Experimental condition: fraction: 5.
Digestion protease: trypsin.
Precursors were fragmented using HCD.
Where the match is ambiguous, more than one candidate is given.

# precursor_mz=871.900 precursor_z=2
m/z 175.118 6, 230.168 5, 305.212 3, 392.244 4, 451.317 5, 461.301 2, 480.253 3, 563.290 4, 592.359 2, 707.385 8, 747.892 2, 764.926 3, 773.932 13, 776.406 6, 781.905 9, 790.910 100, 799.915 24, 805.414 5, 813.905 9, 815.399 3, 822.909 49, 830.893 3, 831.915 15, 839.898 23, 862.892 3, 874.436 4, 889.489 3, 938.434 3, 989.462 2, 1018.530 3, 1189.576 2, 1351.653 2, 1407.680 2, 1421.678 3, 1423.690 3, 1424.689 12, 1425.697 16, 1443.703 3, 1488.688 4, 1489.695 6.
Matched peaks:
m/z 175.12: y1
m/z 305.21: tag ion
m/z 392.24: b1
m/z 480.25: y4
m/z 563.29: y5-CH4SO
m/z 592.36: b3
m/z 707.39: b4
m/z 776.41: b5-H3PO4
m/z 805.41: y7-CH4SO
m/z 822.91: precursor-H3PO4^2+
m/z 839.90: precursor-CH4SO^2+
m/z 862.89: precursor-H2O^2+
m/z 889.49: b6-H3PO4
m/z 938.43: y8-H3PO4
m/z 1018.53: b7-H3PO4
Top hit: [TMTpro]-SSLDS[Phospho]IEM[Oxidation]AYAR
Confidence: 98%
Theoretical neutral mass: 1741.7919 Da | Cleavages seen: 5 of 11 | Neutral mass: 1741.785 Da